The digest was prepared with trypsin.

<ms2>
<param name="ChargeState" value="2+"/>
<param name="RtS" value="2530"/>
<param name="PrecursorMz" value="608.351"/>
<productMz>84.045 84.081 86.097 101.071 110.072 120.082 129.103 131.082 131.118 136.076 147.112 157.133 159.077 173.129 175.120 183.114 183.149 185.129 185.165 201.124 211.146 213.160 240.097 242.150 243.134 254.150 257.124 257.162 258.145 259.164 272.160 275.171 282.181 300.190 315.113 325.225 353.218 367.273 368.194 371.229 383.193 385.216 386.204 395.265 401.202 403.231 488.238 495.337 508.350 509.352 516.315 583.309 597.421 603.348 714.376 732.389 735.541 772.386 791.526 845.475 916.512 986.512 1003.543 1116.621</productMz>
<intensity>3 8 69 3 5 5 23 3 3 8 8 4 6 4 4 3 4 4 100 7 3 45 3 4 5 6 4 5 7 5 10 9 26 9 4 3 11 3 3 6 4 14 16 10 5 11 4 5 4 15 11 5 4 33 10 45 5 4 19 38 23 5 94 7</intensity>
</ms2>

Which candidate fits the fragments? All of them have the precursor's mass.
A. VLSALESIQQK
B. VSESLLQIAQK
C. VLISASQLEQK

A
The b and y ion matches total 13 for A, 3 for B and 6 for C.

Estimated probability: 99%
Identified fragments: [(84.045, "immonium E-H2O"), (84.081, "immonium K-NH3"), (86.097, "immonium L/I"), (101.071, "immonium Q"), (129.103, "y1-H2O+"), (131.082, "int SA-CO"), (147.112, "y1+"), (157.133, "int AL-CO"), (159.077, "int SA"), (173.129, "int LS-CO"), (183.114, "int LS-H2O"), (185.129, "int AL"), (185.165, "a2+"), (201.124, "int LS"), (213.160, "b2+"), (242.150, "int IQ"), (243.134, "int LE"), (254.150, "int LSA-H2O"), (257.124, "int QQ"), (257.162, "y2-H2O+"), (258.145, "y2-NH3+"), (272.160, "int LSA"), (275.171, "y2+"), (282.181, "b3-H2O+"), (300.190, "b3+"), (353.218, "b4-H2O+"), (371.229, "b4+"), (386.204, "y3-NH3+"), (401.202, "int SALE"), (403.231, "y3+"), (516.315, "y4+"), (603.348, "y5+"), (714.376, "y6-H2O+"), (732.389, "y6+"), (845.475, "y7+"), (916.512, "y8+"), (986.512, "y9-NH3+"), (1003.543, "y9+"), (1116.621, "y10+")]